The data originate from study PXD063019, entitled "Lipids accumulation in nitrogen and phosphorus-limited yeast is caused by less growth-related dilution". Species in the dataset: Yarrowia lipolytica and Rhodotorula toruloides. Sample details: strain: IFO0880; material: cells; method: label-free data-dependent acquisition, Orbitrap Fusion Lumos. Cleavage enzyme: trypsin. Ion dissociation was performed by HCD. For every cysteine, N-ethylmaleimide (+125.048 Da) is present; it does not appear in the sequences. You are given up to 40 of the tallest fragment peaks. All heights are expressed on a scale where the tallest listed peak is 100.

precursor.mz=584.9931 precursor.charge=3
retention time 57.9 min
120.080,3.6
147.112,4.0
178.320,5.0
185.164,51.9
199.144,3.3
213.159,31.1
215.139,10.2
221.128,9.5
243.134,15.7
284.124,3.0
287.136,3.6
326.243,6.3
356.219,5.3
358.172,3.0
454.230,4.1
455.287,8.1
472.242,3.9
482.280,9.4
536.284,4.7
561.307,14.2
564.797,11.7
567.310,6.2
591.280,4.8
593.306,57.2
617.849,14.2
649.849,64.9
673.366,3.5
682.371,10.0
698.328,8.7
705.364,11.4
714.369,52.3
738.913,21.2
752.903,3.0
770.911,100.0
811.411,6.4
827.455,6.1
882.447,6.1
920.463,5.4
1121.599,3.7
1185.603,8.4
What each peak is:
y1 +K	147.112
y5	591.280
y9²⁺	536.284
y10²⁺ +G	564.797
y11 +G	1185.603
y11²⁺	593.306
y12²⁺ +I	649.849
y13²⁺ +E	714.369
y14²⁺ +L	770.911
y15²⁺ +I	827.455
b2 +VI	213.159
b3 +L	326.243
b4 +E	455.287
y5-H2O²⁺	287.136
y11-CH4SO	1121.599
y11-CH4SO²⁺	561.307
y12-CH4SO²⁺	617.849
y13-CH4SO²⁺	682.371
y13-H2O²⁺	705.364
y14-CH4SO²⁺	738.913
a2	185.164
int LE-CO	215.139
int LE	243.134
int ILE	356.219
Candidate: VILEIGGPNLRPEM(ox)AK, 99%
Elemental formula: C77H133N21O23S; Calculated monoisotopic mass: 1751.9604 Da; Explained intensity: 86%; Bond coverage: 9 of 15; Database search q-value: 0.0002; Stretches of unproven order: P8-R11, P12-A15